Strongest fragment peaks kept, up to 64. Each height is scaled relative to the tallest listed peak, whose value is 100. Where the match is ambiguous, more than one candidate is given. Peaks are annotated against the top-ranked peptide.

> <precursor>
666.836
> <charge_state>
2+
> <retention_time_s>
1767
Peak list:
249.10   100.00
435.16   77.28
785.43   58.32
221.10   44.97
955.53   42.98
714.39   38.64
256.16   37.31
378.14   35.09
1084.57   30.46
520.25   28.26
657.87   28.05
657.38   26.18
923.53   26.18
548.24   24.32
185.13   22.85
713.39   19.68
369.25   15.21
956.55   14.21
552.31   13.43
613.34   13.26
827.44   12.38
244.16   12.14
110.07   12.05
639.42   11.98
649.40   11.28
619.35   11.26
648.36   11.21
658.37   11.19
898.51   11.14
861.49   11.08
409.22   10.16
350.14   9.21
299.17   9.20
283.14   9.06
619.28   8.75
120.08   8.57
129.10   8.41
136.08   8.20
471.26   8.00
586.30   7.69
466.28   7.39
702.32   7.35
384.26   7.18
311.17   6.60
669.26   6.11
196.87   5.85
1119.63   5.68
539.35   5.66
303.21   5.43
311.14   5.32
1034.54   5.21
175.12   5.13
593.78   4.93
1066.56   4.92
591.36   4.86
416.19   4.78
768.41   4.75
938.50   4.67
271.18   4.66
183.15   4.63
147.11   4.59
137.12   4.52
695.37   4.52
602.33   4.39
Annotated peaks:
147.11: y1
303.21: y2
466.28: y3
613.34: y4
714.39: y5
785.43: y6
898.51: y7
955.53: y8
1084.57: y9
249.10: b2
378.14: b3
435.16: b4
548.24: b5
619.28: b6
593.78: b10(2+)
129.10: y1-H2O
768.41: y6-NH3
938.50: y8-NH3
1066.56: y9-H2O
702.32: b7-H2O
221.10: a2
350.14: a3
520.25: a5
185.13: int LA
283.14: int FY-CO
311.14: int FY
110.07: Imm-H
120.08: Imm-F
136.08: Imm-Y
Suggested sequence: (-17.03)-QHEGLATFYRK (0.99)
Matched intensity: 62% | Protein: 2',5'-phosphodiesterase 12 (PDE12, Q6L8Q7) | Location: 378-388 | Organism: Homo sapiens | Neutral mass: 1331.657 Da | Stretches of unproven order: Q1-H2

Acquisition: Sample origin: Homo sapiens. Recorded for this sample: strain: HEK293; material: cells; extract: total proteome; method: SILAC labelling; fraction: 12. The proteins underwent trypsin digestion. Fragmentation technique: HCD.